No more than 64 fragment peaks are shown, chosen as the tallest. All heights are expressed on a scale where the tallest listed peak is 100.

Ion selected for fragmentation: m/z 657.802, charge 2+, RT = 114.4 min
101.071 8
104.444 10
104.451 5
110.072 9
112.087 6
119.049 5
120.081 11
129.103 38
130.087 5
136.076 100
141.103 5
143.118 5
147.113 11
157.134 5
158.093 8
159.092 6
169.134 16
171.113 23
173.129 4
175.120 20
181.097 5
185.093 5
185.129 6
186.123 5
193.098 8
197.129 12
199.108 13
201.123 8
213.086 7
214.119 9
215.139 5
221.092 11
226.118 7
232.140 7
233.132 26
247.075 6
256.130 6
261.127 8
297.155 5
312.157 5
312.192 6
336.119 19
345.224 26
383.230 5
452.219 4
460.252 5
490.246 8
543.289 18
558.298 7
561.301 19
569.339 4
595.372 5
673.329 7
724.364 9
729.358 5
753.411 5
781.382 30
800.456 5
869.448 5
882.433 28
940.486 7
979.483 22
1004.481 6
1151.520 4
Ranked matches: {"YGDPTGYTDIGR": "99%"}
Elemental formula: C57H83N15O21 | Theoretical neutral mass: 1313.5888 Da | Bond coverage: 10 of 11 | From protein: Dienelactone hydrolase family protein (L490_1094, A0ABR4RBT2) | Position in protein: 117-128 | Taxon: Bordetella bronchiseptica | Residues whose order the peaks leave open: Y1-G2
Peaks accounted for: immonium R-17 (112.09) | immonium Y (136.08) | int. IG-28 (143.12) | y1-17 (158.09) | int. IG (171.11) | y1 (175.12) | int. DP-28 (185.09) | a2 (193.10) | int. DP (213.09) | b2 (221.09) | y2 (232.14) | int. PTG (256.13) | b3 (336.12) | y3 (345.22) | y4 (460.25) | y9^2+ (490.25) | y5-18 (543.29) | y5 (561.30) | y6 (724.36) | y7 (781.38) | y8 (882.43) | y9 (979.48)
Further peaks fit a co-eluting peptide: TPLAM(+15.99)LDAPASGR [z=2] - b2 (199.11) | b3 (312.19) | b4 (383.23) | y6 (558.30) | y7 (673.33) | y10 (1004.48)

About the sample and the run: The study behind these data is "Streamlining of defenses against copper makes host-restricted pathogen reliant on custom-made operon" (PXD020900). Source species: Bordetella bronchiseptica. Experimental condition: material: cells; medium: Stainer-Scholte medium. Digestion: trypsin. MS instrument: Q Exactive.